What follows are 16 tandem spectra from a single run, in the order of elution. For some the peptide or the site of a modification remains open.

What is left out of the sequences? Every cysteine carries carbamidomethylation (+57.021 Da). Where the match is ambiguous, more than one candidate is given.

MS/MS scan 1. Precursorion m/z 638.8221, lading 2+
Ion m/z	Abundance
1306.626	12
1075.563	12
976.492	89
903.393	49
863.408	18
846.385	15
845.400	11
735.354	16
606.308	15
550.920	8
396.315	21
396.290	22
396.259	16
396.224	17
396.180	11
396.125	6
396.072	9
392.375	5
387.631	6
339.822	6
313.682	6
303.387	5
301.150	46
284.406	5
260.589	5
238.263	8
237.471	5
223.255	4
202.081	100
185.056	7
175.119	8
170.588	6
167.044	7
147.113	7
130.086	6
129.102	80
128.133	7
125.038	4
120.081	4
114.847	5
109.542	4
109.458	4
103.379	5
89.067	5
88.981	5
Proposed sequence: SNVLQESDKEK 0.99
Modified residues: none | Protein match: Hepatopoietin-A (A0A3Q0KP79) | Position in protein: 609-619 | Protein's organism: Schistosoma mansoni
Assigned peaks: y1-H2O (129.10), y1-NH3 (130.09), y1 (147.11), b2-NH3 (185.06), b2 (202.08), b3 (301.15), b4-H2O (396.22), y5 (606.31), y6 (735.35), y7-H2O (845.40), y7-NH3 (846.39), y7 (863.41), y8 (976.49), y9 (1075.56)

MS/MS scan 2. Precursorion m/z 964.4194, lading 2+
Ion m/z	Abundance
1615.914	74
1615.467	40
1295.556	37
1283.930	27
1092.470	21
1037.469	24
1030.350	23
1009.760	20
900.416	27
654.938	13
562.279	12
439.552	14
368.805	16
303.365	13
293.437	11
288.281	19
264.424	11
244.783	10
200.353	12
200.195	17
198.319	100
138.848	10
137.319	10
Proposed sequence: SSDETIGSNHSNHCLNR 0.90
Modified residues: only the fixed ones
Assigned peaks: y4 (562.28), y7 (900.42), y8 (1037.47), y11 (1295.56)

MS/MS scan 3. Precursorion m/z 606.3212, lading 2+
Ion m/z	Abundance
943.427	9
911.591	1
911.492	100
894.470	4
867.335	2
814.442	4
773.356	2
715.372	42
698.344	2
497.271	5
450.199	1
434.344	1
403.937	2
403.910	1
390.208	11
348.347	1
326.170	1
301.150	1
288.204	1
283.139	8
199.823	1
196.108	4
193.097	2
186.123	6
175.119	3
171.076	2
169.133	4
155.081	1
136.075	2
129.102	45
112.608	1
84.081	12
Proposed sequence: DGKPVPLDTNR 0.99
Modified residues: none
Assigned peaks: imm. K-NH3 (84.08), y1 (175.12), internal GK (186.12), b3-H2O (283.14), b3 (301.15), internal PLD (326.17), y3 (390.21), b5 (497.27), y6-NH3 (698.34), y6 (715.37), y7 (814.44), y8-NH3 (894.47), y8 (911.49)

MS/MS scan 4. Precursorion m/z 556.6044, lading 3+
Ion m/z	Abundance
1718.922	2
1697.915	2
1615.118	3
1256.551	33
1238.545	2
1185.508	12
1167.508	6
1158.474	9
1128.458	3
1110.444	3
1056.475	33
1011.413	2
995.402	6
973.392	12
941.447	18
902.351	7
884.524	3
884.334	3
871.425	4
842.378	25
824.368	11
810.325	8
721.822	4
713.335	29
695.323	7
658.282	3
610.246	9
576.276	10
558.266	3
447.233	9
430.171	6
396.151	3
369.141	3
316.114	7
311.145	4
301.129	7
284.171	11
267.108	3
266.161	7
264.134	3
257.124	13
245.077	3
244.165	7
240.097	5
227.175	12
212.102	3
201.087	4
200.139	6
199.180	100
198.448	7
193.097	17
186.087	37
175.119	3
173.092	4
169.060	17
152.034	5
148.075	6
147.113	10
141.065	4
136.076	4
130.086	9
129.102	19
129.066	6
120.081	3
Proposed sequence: LIGQAEDVEHEYHK 0.99
Modified residues: none
Assigned peaks: y1-H2O (129.10), y1-NH3 (130.09), imm. Y (136.08), y1 (147.11), internal AE-CO (173.09), internal GQ (186.09), a2 (199.18), internal AE (201.09), b2 (227.18), internal ED (245.08), internal GQA (257.12), y2-H2O (266.16), internal EH (267.11), y2 (284.17), internal YH (301.13), internal AED (316.11), internal EHE (396.15), internal HEY (430.17), y3 (447.23), y4-H2O (558.27), y4 (576.28), y5-H2O (695.32), y5 (713.34), y6-H2O (824.37), y6 (842.38), y7 (941.45), y8 (1056.48), y9-H2O (1167.51), y9 (1185.51), y10-H2O (1238.55), y10 (1256.55)

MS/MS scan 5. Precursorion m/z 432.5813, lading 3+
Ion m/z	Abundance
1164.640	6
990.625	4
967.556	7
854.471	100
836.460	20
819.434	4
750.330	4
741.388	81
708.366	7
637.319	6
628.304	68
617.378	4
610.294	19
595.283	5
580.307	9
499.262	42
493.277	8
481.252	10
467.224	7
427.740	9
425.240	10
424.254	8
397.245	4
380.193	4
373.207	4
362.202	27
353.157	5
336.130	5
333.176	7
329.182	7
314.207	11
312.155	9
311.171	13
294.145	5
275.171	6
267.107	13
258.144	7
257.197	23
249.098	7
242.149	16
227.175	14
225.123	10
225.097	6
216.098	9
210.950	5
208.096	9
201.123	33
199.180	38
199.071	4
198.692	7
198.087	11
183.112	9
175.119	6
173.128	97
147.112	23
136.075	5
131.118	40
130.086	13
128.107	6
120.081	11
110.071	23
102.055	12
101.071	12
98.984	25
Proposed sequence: IQSILIEHSQK 0.99
Modified residues: none
Assigned peaks: imm. Q (101.07), imm. E (102.06), imm. H (110.07), y1-NH3 (130.09), y1 (147.11), internal SI-CO (173.13), internal SI-H2O (183.11), internal QS-H2O (198.09), internal IL-CO (199.18), internal SI (201.12), internal QS (216.10), internal HS (225.10), b2-NH3 (225.12), internal IL (227.18), b2 (242.15), internal EH-H2O (249.10), y2-NH3 (258.14), internal EH (267.11), y2 (275.17), b3-H2O (311.17), b3-NH3 (312.16), internal SIL (314.21), b3 (329.18), internal HSQ (353.16), y3 (362.20), internal IEH (380.19), b4-H2O (424.25), b4-NH3 (425.24), y7^2+ (427.74), internal IEHS (467.22), y4-H2O (481.25), internal LIEH (493.28), y4 (499.26), y5-H2O (610.29), y5 (628.30), y6 (741.39), y7-H2O (836.46), y7 (854.47), y8 (967.56), y10-H2O (1164.64)

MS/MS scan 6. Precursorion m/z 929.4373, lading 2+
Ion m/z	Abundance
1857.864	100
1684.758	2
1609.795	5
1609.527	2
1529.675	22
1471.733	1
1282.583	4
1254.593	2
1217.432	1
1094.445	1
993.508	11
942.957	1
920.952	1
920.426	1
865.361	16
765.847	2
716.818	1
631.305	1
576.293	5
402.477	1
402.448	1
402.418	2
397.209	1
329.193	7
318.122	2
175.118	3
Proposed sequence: TARPPQLNDCEGLACR 0.90
Modified residues: only the fixed ones
Assigned peaks: y1 (175.12), y2-NH3 (318.12), b3 (329.19), y5 (576.29), y12^2+ (716.82), y7 (865.36), p-H2O^2+ (920.43), b9 (993.51), a11 (1254.59), b11 (1282.58), y13 (1529.68), p (1857.86)

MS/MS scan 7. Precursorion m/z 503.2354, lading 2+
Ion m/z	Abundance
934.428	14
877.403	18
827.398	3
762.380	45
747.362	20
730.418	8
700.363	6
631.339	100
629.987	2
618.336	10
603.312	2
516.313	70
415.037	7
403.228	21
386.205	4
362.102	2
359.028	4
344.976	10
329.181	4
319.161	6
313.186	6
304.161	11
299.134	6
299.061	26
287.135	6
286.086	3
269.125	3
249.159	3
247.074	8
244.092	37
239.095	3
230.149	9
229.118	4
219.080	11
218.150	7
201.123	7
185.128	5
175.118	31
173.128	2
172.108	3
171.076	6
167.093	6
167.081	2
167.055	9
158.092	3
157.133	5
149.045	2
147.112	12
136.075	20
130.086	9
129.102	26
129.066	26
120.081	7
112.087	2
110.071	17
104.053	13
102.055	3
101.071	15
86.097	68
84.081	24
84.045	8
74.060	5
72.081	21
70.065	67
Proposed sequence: AGDMDLVER 0.99
Modified residues: none | Protein match: Pentatricopeptide repeat-containing protein (A0A3Q0KQE9) | Position in protein: 98-106 | Protein's organism: Schistosoma mansoni
Assigned peaks: imm. V (72.08), imm. E-H2O (84.05), imm. L/I (86.10), a2 (101.07), imm. E (102.06), imm. M (104.05), imm. R-NH3 (112.09), b2 (129.07), y1-NH3 (158.09), y1 (175.12), internal DL-CO (201.12), internal DM-CO (219.08), internal DL (229.12), b3 (244.09), internal DM (247.07), y2-NH3 (287.14), y2 (304.16), internal DMD (362.10), y3-NH3 (386.21), y3 (403.23), y4 (516.31), y5 (631.34), y6 (762.38), y7 (877.40), y8 (934.43)

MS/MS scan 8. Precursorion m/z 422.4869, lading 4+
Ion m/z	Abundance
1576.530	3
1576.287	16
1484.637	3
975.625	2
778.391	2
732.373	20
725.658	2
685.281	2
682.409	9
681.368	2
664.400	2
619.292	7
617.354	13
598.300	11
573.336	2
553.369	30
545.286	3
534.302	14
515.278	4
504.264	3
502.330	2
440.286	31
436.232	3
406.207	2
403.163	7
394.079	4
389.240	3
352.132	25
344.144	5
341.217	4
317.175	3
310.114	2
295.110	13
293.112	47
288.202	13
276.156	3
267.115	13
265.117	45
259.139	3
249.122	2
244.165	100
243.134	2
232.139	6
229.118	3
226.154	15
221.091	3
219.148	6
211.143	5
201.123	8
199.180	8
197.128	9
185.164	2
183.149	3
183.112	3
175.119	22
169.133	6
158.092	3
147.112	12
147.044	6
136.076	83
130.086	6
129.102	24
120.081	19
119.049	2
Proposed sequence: DHGLLAKPTHDTIIR 0.90
Modified residues: none
Assigned peaks: y1-NH3 (158.09), y1 (175.12), y2 (288.20), b3 (310.11), y4 (502.33), y5 (617.35)

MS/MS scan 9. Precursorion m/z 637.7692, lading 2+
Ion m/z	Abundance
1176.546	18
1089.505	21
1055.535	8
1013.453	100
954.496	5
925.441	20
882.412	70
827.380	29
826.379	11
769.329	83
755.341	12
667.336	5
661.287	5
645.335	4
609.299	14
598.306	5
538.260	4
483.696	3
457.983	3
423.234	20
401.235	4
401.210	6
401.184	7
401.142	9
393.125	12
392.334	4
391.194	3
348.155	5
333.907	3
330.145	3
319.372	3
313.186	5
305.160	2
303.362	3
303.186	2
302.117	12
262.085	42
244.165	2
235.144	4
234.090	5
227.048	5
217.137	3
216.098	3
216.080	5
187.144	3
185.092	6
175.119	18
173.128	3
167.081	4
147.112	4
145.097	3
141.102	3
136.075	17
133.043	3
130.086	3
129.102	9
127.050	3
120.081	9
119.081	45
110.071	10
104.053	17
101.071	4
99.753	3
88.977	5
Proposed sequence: TCMICADTFR 0.99
Modified residues: only the fixed ones | Protein match: Signal recognition particle 54 kDa protein (G4VKV4) | Position in protein: 132-141 | Protein's organism: Schistosoma mansoni
Assigned peaks: imm. M (104.05), imm. F (120.08), imm. C(cam) (133.04), y1 (175.12), a2 (234.09), b2 (262.09), y2-NH3 (305.16), b3 (393.13), y3 (423.23), y4 (538.26), y5 (609.30), y6 (769.33), y7 (882.41), y8 (1013.45)

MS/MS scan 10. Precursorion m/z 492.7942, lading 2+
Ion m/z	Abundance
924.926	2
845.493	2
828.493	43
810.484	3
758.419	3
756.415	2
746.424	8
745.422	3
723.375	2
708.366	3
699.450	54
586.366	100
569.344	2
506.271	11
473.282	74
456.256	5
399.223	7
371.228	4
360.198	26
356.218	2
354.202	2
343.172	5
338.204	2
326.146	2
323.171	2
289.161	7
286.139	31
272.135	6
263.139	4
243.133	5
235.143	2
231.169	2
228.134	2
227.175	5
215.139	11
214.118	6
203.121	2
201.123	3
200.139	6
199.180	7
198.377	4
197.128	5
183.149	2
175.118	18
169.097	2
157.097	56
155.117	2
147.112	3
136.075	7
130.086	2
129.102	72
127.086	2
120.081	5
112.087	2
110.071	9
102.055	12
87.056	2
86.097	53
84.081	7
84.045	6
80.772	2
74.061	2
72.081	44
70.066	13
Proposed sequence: GVEIILANR 0.99
Modified residues: none
Assigned peaks: imm. V (72.08), imm. E-H2O (84.05), imm. L/I (86.10), imm. N (87.06), imm. E (102.06), imm. R-NH3 (112.09), a2 (129.10), b2 (157.10), y1 (175.12), internal II-CO (199.18), internal EI-CO (215.14), internal II (227.18), internal EI (243.13), y2-NH3 (272.14), b3 (286.14), y2 (289.16), internal EII-H2O (338.20), y3-NH3 (343.17), internal EII (356.22), y3 (360.20), a4 (371.23), b4 (399.22), y4-NH3 (456.26), y4 (473.28), y5-NH3 (569.34), y5 (586.37), y6 (699.45), y7 (828.49)

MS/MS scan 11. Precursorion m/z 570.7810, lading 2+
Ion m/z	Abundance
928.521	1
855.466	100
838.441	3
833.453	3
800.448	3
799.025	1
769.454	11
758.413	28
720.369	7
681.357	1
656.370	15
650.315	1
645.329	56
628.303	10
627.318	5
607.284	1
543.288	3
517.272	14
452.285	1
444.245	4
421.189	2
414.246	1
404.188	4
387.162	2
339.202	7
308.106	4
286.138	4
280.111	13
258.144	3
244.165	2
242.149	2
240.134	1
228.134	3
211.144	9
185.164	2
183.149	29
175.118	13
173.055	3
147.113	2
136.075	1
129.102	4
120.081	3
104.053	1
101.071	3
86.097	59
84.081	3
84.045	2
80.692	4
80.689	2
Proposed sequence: CFILEVM(ox)GR 0.98
Modified residues: oxidation on M7
Assigned peaks: imm. E-H2O (84.05), imm. L/I (86.10), imm. M (104.05), imm. F (120.08), y1 (175.12), a2 (280.11), b2 (308.11), y4-CH4SO (414.25), b3 (421.19), y5-CH4SO (543.29), y5 (607.28), y6-CH4SO (656.37), y6 (720.37), y7-CH4SO (769.45), y7 (833.45)
Probably co-isolated: DGLPIQLNDR [z=2] - b2 (173.06), b3 (286.14), y3 (404.19), y4 (517.27), y5 (645.33), y6 (758.41), y7 (855.47)

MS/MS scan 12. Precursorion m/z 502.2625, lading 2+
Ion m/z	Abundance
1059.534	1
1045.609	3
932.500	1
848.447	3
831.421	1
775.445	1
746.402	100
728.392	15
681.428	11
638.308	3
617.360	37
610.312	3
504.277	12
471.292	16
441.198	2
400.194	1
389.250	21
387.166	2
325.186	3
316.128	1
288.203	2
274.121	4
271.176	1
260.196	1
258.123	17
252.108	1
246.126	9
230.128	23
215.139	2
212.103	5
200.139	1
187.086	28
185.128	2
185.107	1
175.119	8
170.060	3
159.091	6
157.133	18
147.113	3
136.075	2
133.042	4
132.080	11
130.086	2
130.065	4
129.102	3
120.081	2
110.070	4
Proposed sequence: AWELDTLR 0.99
Modified residues: none | Protein match: Coatomer subunit alpha (A0A5K4F234) | Position in protein: 260-267 | Protein's organism: Schistosoma mansoni
Assigned peaks: imm. W (159.09), y1 (175.12), internal TL (215.14), a2 (230.13), b2 (258.12), y2-NH3 (271.18), y2 (288.20), internal WE (316.13), b3 (387.17), y3 (389.25), y4 (504.28), y5 (617.36), y6-H2O (728.39), y6 (746.40)

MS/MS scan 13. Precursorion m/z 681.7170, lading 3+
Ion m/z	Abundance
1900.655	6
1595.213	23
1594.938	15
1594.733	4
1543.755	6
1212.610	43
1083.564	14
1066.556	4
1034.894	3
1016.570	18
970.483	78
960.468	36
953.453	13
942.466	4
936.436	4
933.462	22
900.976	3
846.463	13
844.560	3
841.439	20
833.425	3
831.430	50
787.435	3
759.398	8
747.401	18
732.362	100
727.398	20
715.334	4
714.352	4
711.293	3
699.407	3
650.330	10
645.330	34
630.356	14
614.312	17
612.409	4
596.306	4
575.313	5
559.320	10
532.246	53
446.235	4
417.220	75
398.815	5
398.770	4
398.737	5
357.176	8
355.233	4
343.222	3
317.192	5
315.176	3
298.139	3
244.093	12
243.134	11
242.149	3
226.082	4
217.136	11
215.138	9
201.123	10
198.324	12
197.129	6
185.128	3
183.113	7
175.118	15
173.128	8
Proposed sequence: LAIVTGSNTGIGLVTASELAR 0.90
Modified residues: none
Assigned peaks: y1 (175.12), b2 (185.13), y5 (575.31), y7 (747.40), y8 (846.46), y10 (1016.57)
Probably co-isolated: KLEQDINELEVSLDGANR [z=3] - y4 (417.22), y5 (532.25), b5 (614.31), y6 (645.33), b6 (727.40), y7 (732.36), y8 (831.43), b7 (841.44), y9 (960.47), b8 (970.48), b9 (1083.56), b10 (1212.61)

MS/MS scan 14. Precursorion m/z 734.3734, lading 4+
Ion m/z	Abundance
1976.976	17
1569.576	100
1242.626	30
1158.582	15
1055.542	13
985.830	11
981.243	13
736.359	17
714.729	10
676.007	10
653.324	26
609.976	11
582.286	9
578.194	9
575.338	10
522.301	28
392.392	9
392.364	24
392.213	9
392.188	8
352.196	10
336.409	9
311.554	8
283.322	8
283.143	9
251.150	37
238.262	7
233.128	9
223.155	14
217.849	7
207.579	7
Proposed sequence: HLTETATQATSVTTHIVESSQHEIVSK 0.60
Assigned peaks: a2 (223.16), b2 (251.15), b3 (352.20), y5 (575.34), b5 (582.29), b6 (653.32), b7-H2O (736.36), y11 (1242.63)

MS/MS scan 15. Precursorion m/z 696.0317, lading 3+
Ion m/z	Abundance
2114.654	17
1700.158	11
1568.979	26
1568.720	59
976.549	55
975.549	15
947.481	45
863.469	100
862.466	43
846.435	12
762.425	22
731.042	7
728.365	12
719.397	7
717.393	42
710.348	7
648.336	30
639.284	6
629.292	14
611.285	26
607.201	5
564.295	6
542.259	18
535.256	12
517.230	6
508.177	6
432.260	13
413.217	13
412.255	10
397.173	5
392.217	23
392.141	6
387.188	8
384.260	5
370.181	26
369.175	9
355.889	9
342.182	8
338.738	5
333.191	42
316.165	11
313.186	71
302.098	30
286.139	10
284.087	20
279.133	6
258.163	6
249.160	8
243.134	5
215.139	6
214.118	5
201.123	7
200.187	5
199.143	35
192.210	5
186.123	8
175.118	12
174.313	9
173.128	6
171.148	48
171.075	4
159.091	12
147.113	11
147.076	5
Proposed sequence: VVNVPPFAESVTEGDIVWK 0.99
Modified residues: none | Protein match: Dihydrolipoyllysine-residue succinyltransferase component of 2-oxoglutarate dehydrogenase complex, mitochondrial (A0A3Q0KJW2) | Position in protein: 60-78 | Protein's organism: Schistosoma mansoni
Assigned peaks: y1 (147.11), imm. W (159.09), a2 (171.15), b2 (199.14), internal EGD-H2O (284.09), internal GDI (286.14), internal EGD (302.10), b3 (313.19), y2-NH3 (316.17), y2 (333.19), internal PPF (342.18), a4 (384.26), internal AESV (387.19), b4 (412.26), internal PPFA (413.22), y3 (432.26), internal PPFAE (542.26), internal PPFAES (629.29), y6 (717.39), y7 (846.44), y8 (947.48)

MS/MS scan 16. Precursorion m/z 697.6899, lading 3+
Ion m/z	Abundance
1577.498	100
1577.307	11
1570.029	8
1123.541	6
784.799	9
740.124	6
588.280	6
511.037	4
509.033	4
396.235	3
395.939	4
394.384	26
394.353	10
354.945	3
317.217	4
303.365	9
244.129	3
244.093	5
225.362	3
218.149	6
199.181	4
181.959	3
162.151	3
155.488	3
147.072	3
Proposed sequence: ENVDTFIGELREEIEVAK 0.60
Assigned peaks: y2 (218.15), b2 (244.09), y3 (317.22)

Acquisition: The biological source of the sample is Schistosoma mansoni. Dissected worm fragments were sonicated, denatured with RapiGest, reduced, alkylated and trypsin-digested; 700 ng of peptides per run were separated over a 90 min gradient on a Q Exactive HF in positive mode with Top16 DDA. Conditions of this sample: material: esophageal fragment of adult worm; time: adult, 45 days after mouse infection. Digest: trypsin. What were the spectra measured on? Q Exactive HF.